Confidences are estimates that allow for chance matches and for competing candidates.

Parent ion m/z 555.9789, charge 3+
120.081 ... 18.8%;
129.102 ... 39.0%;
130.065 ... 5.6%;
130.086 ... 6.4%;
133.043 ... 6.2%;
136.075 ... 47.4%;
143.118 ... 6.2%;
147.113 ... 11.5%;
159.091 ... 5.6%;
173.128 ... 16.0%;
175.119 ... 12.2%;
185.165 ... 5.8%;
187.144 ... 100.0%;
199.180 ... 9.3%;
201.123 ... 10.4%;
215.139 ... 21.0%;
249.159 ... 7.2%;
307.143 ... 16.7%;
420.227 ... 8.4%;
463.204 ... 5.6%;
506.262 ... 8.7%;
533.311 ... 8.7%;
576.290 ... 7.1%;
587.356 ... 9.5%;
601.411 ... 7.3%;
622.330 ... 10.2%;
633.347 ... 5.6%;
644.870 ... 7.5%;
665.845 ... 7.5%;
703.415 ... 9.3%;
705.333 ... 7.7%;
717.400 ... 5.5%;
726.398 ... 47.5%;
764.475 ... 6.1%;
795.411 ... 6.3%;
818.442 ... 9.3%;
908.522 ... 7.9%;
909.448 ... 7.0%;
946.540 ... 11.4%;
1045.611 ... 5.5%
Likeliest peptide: TLYDKVKDGILLC(cam)K
Estimated probability: 99%
Could also be: none
Mods: carbamidomethylation on C13 | Share of listed intensity explained: 68% | Bonds covered: 11 of 13 | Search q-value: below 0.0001 | Species: Nasonia vitripennis | Precursor neutral mass: 1664.915 Da
Assignments: {"y_1-H2O": 129.102, "y_1-NH3": 130.086, "imm. C(cam)": 133.043, "imm. Y": 136.075, "y_1": 147.113, "a_2": 187.144, "b_2": 215.139, "y_2": 307.143, "y_3": 420.227, "int. YDKV": 506.262, "y_4": 533.311, "y_10 2+": 587.356, "y_11 2+": 644.870, "y_6": 703.415, "y_12-H2O 2+": 717.400, "y_12 2+": 726.398, "y_7": 818.442, "y_8": 946.540, "y_9": 1045.611}

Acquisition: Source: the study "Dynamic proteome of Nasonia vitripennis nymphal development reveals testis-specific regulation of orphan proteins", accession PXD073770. Organism of origin: Nasonia vitripennis. The proteins were cleaved with trypsin. Mass spectrometer: Q Exactive HF.